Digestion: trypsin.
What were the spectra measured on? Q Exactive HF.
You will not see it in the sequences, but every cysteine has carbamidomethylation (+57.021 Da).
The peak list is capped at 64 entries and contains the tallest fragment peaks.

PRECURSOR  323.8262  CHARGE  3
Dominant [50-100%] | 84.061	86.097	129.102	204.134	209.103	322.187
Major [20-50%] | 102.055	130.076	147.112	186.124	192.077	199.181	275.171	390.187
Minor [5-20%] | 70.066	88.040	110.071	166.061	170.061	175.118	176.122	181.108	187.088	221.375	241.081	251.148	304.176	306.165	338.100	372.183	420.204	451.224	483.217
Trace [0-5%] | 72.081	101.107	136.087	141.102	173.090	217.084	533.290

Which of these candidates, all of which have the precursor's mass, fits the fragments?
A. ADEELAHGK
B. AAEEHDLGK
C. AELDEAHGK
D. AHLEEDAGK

Choice D (AHLEEDAGK).

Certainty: 99%
Fragment ions: 86.097: imm(L/I); 88.040: imm(D); 101.107: imm(K); 102.055: imm(E); 110.071: imm(H); 129.102: y1-H2O; 147.112: y1; 181.108: a2; 186.124: y2-H2O; 187.088: y4-NH3++; 204.134: y2; 209.103: b2; 251.148: internal-HL; 275.171: y3; 304.176: b3-H2O; 322.187: b3; 372.183: y4-H2O; 451.224: b4